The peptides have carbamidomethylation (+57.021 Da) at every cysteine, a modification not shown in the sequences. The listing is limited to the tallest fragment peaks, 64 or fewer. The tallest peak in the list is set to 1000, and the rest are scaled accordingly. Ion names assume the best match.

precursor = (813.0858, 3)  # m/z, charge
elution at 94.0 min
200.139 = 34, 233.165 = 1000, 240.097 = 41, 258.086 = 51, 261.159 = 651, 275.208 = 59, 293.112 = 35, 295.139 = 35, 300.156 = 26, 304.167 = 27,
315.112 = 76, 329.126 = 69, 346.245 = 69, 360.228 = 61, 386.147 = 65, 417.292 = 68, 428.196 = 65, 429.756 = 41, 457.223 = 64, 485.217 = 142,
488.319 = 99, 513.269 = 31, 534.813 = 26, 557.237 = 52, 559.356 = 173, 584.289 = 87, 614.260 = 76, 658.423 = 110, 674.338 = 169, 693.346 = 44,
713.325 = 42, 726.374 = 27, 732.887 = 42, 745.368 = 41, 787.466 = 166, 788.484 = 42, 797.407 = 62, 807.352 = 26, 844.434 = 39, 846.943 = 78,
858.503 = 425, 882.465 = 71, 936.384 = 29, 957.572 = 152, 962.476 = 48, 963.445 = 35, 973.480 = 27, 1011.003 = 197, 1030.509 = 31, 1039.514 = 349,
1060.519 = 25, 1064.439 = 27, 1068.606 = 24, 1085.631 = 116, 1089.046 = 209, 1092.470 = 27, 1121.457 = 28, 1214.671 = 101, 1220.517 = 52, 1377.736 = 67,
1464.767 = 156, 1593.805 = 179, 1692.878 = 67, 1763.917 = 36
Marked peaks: 275.208: y2 | 346.245: y3 | 488.319: y5 | 559.356: y6 | 658.423: y7 | 787.466: y8 | 858.503: y9 | 429.756: y9(2+) | 957.572: y10 | 1085.631: y11 | 1214.671: y12 | 1377.736: y13 | 1464.767: y14 | 732.887: y14(2+) | 1593.805: y15 | 797.407: y15(2+) | 1692.878: y16 | 846.943: y16(2+) | 1763.917: y17 | 882.465: y17(2+) | 962.476: y18(2+) | 1011.003: y19(2+) | 1039.514: y20(2+) | 693.346: y20(3+) | 1089.046: y21(2+) | 261.159: b2 | 360.228: b3 | 674.338: b6 | 745.368: b7 | 844.434: b8 | 973.480: b9 | 1060.519: b10 | 1068.606: y11-NH3 | 1030.509: y20-H2O(2+) | 233.165: a2 | 200.139: internal-AK | 293.112: internal-YE | 300.156: internal-AVE | 315.112: internal-GPC | 329.126: internal-PCA | 386.147: internal-GPCA | 428.196: internal-PCAV | 557.237: internal-PCAVE
Hits:
1. FIVGPCAVESYEQVAEVAAAAKK | 0.99
Modifications: only the fixed ones | Explained intensity: 85% | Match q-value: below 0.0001 | Measured neutral mass: 2436.236 Da | Order taken from the database: F1-I2

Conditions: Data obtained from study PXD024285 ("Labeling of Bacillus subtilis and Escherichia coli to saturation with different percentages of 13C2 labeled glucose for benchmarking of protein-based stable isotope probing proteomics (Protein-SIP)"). The study covers Escherichia coli and Bacillus subtilis subsp. subtilis 6051-HGW. Conditions of this sample: strain: ATCC 6051; material: cells; medium: Bacillus minimal medium with glucose; treatment: glucose-2-13C labeling; dose: 0% 13C2 glucose (natural abundance). enzyme=trypsin. Mass spectrometer Q Exactive Plus, fragmentation HCD.